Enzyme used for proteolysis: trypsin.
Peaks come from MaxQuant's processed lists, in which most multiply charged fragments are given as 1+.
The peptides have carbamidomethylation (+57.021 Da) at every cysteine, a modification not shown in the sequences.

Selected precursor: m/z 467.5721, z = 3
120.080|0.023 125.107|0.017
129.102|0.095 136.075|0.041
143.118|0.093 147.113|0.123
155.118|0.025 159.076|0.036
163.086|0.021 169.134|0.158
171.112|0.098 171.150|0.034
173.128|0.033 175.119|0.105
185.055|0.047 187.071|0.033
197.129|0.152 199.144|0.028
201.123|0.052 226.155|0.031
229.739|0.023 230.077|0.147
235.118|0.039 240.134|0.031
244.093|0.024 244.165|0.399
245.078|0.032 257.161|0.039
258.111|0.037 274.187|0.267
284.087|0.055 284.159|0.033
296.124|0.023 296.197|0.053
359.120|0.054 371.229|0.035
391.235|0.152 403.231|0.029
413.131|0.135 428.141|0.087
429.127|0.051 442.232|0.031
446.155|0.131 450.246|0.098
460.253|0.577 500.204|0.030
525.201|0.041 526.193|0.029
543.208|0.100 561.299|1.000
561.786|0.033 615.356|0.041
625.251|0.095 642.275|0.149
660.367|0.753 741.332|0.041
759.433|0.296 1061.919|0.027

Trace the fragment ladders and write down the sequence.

The precursor at m/z 467.5721 with charge 3+ has a neutral mass of 1399.694 Da.

Start at 19.018 (water plus a proton) and follow the y series from the C-terminus:
y1 175.119: +156.101 = R
y2 274.187: +99.068 = V
y3 403.231: +129.044 = E
y4 460.253: +57.022 = G
y5 561.299: +101.046 = T
y6 660.367: +99.068 = V
y7 759.433: +99.066 = V
Delta (MH+ - last y): 641.27 = an unresolved gap

The b-ion series, read from the N-terminus, with a start of 1.007 (one proton):
b2 230.077: +229.070 = a gap that could be D + N
b3 359.120: +129.043 = E
b4 446.155: +87.035 = S
b5 543.208: +97.053 = P
b6 642.275: +99.067 = V
b7 741.332: +99.057 = V

What the steps support is [229.070]ESPVVVTGEVR; they leave the rest open.

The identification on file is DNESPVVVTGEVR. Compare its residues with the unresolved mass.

The gap of 229.070 is DN, calculated 229.070.
The peptide's calculated mass is 1399.694 Da.

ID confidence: near certain
Assigned peaks: 159.076 [int. TG], 169.134 [int. PV-CO], 171.150 [int. VV-CO], 173.128 [int. VT-CO], 175.119 [y1], 187.071 [int. GE], 197.129 [int. PV], 199.144 [int. VV], 201.123 [int. VT], 230.077 [b2], 244.093 [int. NE], 257.161 [y2-NH3], 274.187 [y2], 284.159 [int. SPV], 296.197 [int. PVV], 359.120 [b3], 403.231 [y3], 428.141 [b4-H2O], 429.127 [b4-NH3], 446.155 [b4], 460.253 [y4], 525.201 [b5-H2O], 543.208 [b5], 561.299 [y5], 625.251 [b6-NH3], 642.275 [b6], 660.367 [y6], 741.332 [b7], 759.433 [y7]